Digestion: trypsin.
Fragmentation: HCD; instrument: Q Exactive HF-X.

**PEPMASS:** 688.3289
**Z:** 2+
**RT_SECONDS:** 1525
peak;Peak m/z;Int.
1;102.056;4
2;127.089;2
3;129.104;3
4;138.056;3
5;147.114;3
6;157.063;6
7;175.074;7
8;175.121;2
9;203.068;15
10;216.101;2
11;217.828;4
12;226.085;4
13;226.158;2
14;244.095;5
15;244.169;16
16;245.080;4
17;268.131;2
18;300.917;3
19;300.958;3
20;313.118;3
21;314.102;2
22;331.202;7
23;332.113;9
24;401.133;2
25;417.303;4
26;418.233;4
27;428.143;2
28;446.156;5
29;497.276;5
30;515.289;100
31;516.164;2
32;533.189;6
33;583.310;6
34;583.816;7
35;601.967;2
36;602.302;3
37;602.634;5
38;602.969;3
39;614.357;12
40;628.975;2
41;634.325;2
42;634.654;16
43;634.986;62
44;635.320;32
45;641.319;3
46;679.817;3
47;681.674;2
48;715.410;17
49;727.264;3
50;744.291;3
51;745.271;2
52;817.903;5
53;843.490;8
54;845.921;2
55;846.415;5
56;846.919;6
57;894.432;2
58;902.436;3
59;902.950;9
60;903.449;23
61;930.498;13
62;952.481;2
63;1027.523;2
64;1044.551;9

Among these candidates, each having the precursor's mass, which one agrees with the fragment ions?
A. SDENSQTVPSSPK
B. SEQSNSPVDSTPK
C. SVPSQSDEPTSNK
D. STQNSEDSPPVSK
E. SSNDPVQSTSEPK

Candidate A, SDENSQTVPSSPK. b and y ions matched in the spectrum: 13 for A, 2 for B, 1 for C, 2 for D and 3 for E.

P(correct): 99%
Explained peaks:
E immonium 102.056
y(1)-H2O 129.104
y(1) 147.114
a(2) 175.074
b(2) 203.068
SQ internal 216.101
EN-H2O internal 226.085
y(2)-H2O 226.158
EN internal 244.095
y(2) 244.169
DE internal 245.080
b(3)-H2O 314.102
y(3) 331.202
b(3) 332.113
y(4) 418.233
b(4)-H2O 428.143
b(4) 446.156
y(5)-H2O 497.276
y(5) 515.289
b(5)-NH3 516.164
b(5) 533.189
y(6) 614.357
precursor-NH3^2+ 679.817
y(7) 715.410
b(7)-H2O 744.291
b(7)-NH3 745.271
y(9) 930.498
y(10)-NH3 1027.523
y(10) 1044.551